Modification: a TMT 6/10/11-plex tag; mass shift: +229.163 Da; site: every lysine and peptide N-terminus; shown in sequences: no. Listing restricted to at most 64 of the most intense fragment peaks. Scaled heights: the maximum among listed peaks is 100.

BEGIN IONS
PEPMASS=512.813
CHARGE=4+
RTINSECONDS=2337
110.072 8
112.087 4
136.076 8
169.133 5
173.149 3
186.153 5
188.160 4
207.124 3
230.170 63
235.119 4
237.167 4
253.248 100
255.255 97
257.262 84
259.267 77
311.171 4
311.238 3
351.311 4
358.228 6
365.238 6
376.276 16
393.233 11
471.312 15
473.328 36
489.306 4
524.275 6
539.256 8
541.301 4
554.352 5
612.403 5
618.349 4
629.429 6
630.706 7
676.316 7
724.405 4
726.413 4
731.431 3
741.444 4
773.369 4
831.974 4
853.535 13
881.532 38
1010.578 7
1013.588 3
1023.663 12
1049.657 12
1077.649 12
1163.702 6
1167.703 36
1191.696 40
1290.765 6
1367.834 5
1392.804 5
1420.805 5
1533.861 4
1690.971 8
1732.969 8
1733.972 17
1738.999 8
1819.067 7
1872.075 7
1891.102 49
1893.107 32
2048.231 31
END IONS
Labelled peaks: imm R-NH3 112.087, imm Y 136.076, intact tag 230.170, y2++ 237.167, internal PVN 311.171, a1 365.238, y1 376.276, b1 393.233, y2 473.328, b2 524.275, y3-NH3 612.403, y3 629.429, y4-NH3 741.444, a3 853.535, b3 881.532, a5 1049.657, b5 1077.649, a6 1163.702, y8 1167.703, b6 1191.696, b7 1290.765, precursor 2048.231
Leading candidate: YMKPVNVERPK
Match confidence: 0.99
Mods: only the fixed ones
Chemical formula: C85[13C]12H161N20[15N]3O22S
Share of listed intensity explained: 36%
Cleavages seen: 9 of 10
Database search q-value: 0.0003
Measured neutral mass: 2047.223 Da
Order not shown by the fragments: P4-V5

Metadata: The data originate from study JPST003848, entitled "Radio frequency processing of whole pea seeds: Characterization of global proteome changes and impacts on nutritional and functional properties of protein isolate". The origin of the sample is Lathyrus oleraceus subsp. oleraceus. Conditions of this sample: material: seed protein isolate. Proteolysis was carried out with trypsin. Spectra were acquired on Q Exactive.